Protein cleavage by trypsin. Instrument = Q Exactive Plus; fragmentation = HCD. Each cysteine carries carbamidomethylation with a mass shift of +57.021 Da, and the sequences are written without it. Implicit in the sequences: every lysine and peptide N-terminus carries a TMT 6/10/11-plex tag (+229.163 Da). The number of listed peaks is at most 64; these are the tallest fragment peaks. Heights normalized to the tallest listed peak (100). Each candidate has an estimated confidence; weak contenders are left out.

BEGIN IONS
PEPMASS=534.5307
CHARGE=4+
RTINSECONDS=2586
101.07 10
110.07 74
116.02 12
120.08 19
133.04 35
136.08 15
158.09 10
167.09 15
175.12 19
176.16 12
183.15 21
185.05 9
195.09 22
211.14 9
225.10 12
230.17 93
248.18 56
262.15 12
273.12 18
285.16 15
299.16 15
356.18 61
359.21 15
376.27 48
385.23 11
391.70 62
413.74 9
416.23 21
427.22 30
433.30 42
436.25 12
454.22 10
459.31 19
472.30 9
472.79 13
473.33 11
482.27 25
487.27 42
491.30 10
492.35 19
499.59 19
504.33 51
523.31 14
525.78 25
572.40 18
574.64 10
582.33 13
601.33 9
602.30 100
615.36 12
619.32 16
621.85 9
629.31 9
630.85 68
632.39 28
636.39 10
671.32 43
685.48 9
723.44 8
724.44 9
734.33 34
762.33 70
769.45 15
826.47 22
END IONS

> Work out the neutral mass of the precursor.
The calculation (m/z − 1.00728) × 4 returns 2134.094 Da.

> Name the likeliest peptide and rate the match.
EGADCIPLSHGHQAGK (confidence 0.99)

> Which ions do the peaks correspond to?
101.07 (immonium Q), 110.07 (immonium H), 133.04 (immonium C(cam)), 167.09 (int HG-CO), 183.15 (int IP-CO), 195.09 (int HG), 211.14 (int IP), 225.10 (int SH), 230.17 (intact tag), 359.21 (b1), 376.27 (y1), 385.23 (y5++), 413.74 (y6++), 416.23 (b2), 433.30 (y2), 482.27 (y7++), 487.27 (b3), 504.33 (y3), 525.78 (y8++), 582.33 (y9++), 602.30 (b4), 615.36 (y4-NH3), 621.85 (y10-H2O++), 629.31 (int PLSHGH), 630.85 (y10++), 632.39 (y4), 734.33 (a5), 762.33 (b5), 769.45 (y5), 826.47 (y6)